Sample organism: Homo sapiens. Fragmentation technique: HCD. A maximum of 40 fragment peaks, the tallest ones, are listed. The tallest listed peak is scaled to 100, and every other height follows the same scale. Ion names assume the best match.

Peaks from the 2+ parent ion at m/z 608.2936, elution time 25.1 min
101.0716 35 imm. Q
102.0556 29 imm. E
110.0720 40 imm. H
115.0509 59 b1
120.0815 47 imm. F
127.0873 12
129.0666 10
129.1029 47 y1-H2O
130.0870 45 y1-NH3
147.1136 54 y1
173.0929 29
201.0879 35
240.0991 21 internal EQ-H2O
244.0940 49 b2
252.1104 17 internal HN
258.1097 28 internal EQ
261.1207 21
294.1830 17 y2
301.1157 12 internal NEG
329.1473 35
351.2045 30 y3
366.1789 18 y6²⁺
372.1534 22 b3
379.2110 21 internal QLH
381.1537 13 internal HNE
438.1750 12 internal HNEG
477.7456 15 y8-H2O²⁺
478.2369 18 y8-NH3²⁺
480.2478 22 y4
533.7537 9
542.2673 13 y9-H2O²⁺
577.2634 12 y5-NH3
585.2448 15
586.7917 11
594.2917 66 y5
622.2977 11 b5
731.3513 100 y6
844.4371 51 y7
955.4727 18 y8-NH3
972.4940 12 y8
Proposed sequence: (carb)-AEQLHNEGFK (confidence 99%)
Modified residues: carbamylation on the N-terminus
Theoretical neutral mass: 1214.5680 Da
Error: +3.8 ppm
Bond coverage: 9 of 9